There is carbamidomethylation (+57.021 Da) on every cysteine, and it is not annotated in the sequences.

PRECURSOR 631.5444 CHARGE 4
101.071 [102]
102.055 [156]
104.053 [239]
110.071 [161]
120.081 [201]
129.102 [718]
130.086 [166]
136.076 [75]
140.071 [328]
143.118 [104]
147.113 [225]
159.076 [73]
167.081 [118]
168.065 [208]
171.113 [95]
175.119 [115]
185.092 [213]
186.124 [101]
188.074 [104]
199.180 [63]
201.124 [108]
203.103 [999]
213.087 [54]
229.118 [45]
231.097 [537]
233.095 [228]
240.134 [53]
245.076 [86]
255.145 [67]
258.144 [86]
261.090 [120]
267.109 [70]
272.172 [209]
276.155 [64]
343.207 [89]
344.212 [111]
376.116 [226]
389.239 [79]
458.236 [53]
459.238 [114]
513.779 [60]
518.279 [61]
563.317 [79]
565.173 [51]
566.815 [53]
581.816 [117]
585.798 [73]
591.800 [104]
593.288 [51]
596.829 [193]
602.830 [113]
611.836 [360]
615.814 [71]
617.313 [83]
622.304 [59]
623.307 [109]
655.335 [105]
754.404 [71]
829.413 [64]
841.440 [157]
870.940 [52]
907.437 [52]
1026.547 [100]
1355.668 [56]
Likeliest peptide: TEMEDLM(+15.99)SSKDDVGKSVHELEK
P(correct): 0.65
Next best: TEM(+15.99)EDLMSSKDDVGKSVHELEK 0.30
Fragment matches, taking the likeliest candidate: 102.055 = imm. E, 104.053 = imm. M, 110.071 = imm. H, 129.102 = y1-H2O, 130.086 = y1-NH3, 147.113 = y1, 186.124 = GK internal, 201.124 = DL-CO internal, 203.103 = a2, 213.087 = b2-H2O, 229.118 = DL internal, 231.097 = b2, 233.095 = EM-CO internal, 245.076 = ED internal, 258.144 = y2-H2O, 261.090 = EM internal, 267.109 = HE internal, 276.155 = y2, 376.116 = MED internal, 389.239 = y3, 513.779 = y9++, 518.279 = y4, 563.317 = y10++, 611.836 = y11-H2O++, 655.335 = y5, 754.404 = y6, 829.413 = y15++, 841.440 = y7, 1026.547 = y9, 1355.668 = y12

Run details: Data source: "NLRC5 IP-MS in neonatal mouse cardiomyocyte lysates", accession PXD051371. Sample origin: Mus musculus. Digestion: trypsin. Fragmentation: HCD; instrument: Q Exactive HF.